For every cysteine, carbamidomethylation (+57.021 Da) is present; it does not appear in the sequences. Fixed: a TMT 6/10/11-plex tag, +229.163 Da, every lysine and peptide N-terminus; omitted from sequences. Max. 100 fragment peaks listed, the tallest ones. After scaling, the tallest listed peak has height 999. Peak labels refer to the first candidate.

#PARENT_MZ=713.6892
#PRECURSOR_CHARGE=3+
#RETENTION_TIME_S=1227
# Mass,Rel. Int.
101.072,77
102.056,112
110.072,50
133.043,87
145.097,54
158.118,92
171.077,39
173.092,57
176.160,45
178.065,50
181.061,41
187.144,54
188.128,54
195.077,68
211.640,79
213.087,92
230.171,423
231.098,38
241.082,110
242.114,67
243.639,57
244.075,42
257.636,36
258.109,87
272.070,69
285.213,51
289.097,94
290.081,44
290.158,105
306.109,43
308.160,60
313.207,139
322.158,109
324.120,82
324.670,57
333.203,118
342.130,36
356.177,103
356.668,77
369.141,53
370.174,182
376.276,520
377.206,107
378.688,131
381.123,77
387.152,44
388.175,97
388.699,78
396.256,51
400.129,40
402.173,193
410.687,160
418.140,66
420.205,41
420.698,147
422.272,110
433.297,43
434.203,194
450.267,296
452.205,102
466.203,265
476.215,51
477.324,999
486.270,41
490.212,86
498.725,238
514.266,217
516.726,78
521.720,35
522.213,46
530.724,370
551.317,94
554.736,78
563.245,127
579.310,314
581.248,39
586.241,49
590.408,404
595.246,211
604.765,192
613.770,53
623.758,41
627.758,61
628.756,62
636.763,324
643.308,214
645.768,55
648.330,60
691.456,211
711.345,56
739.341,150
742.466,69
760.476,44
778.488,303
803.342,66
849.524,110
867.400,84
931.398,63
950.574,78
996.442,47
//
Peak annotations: {"376.276": "y1", "477.324": "y2", "590.408": "y3", "691.456": "y4", "778.488": "y5", "849.524": "y6", "950.574": "y7", "377.206": "b1", "514.266": "b2", "257.636": "b2^2", "643.308": "b3", "322.158": "b3^2", "803.342": "b4", "402.173": "b4^2", "931.398": "b5", "466.203": "b5^2", "530.724": "b6^2", "595.246": "b7^2", "645.768": "b8^2", "760.476": "y5-H2O", "450.267": "b2-CH4SO", "579.310": "b3-CH4SO", "739.341": "b4-CH4SO", "867.400": "b5-CH4SO", "996.442": "b6-CH4SO", "521.720": "b6-H2O^2", "522.213": "b6-NH3^2", "586.241": "b7-H2O^2", "636.763": "b8-H2O^2", "486.270": "a2", "145.097": "int(TA-CO)", "173.092": "int(TA)", "213.087": "int(ET-H2O)", "231.098": "int(ET)", "258.109": "int(QE)", "272.070": "int(EC-H2O)", "289.097": "int(CQ)", "290.081": "int(EC)", "369.141": "int(QEE-H2O)", "387.152": "int(QEE)", "400.129": "int(ECQ-H2O)", "418.140": "int(ECQ)", "101.072": "imm(Q)", "102.056": "imm(E)", "110.072": "imm(H)", "133.043": "imm(C(cam))", "230.171": "intact tag"}
Best candidate: M[Oxidation]HECQEETASTLTK [secure, 99%]
PTMs: oxidation on M1; Molecular formula: C82[13C]8H149N21[15N]2O32S2; Theoretical neutral mass: 2138.0390 Da; Intensity explained: 63%; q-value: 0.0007; Neutral mass: 2138.046 Da

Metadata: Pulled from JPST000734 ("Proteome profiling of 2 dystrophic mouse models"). The origin of the sample is Mus musculus. The sample: strain: C57BL/6 background; material: tibialis anterior muscle; health: mixed: healthy and Duchenne muscular dystrophy models; time: 80 weeks of age; multiplexed genotypes: wild type, mdx, mdx52 (3 mice each); fraction: IEF fraction 67. Protease for the digest: trypsin. Peptides were fragmented with HCD and the spectra were recorded on Q Exactive.